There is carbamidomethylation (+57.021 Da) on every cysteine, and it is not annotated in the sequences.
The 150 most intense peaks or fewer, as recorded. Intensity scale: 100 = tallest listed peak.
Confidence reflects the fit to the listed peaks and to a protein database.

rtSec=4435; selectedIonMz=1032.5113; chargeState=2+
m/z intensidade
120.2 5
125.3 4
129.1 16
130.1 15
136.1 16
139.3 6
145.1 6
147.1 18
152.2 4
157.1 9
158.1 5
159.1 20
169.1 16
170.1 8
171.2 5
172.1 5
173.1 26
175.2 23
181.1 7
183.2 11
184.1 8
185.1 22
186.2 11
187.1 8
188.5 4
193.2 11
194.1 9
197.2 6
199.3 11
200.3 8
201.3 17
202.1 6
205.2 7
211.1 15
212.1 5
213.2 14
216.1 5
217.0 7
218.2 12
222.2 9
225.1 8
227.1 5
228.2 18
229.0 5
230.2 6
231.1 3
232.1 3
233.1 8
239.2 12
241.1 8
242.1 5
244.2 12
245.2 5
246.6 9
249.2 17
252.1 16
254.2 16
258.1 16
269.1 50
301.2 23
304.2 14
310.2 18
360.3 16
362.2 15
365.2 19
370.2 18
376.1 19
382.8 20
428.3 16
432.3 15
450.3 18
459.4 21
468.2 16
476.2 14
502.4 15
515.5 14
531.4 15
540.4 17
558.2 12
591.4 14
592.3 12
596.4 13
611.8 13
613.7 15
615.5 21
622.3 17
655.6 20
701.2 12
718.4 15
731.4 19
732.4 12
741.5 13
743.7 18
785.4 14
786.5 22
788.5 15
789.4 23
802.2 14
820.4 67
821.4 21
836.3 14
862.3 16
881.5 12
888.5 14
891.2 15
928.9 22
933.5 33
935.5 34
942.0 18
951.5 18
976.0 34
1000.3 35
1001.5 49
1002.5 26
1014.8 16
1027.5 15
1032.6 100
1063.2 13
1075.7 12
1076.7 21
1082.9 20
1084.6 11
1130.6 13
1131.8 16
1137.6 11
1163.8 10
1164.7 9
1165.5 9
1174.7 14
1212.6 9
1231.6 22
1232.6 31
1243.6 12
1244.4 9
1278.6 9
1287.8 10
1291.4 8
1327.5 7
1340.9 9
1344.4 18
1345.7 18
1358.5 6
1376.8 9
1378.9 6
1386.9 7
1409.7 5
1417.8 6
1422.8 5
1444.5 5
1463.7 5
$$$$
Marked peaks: y1 175.2 | y8 820.4 | y9 935.5 | y11 1131.8 | y12 1278.6 | b2 269.1 | b3 370.2 | b5 540.4 | b7 786.5 | b8 933.5 | y1-18 157.1 | a2 241.1 | imm. F 120.2 | y8 13C 821.4
Putative IDs:
#1 MHTLGMDFVPDPIHAGGLR (high)
Modifications: none | Molecular formula: C91H142N26O25S2 | Mass error: -0.0 ppm | Share of listed intensity explained: 15% | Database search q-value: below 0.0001 | Protein match: tryptophan synthase (MSMEI_3224, I7G1M3) | Location: 326-344 | Neutral mass: 2063.008 Da

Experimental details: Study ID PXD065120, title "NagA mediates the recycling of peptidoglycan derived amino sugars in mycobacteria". Species of origin: Mycolicibacterium smegmatis. Recorded for this sample: material: whole cells; medium: Middlebrook 7H9; time: mid-exponential phase (OD600 0.8); genotype: wild type. Protein digestion was performed with trypsin. The instrument used was Orbitrap Fusion. MS2 resolution: low (0.5 m/z tolerance).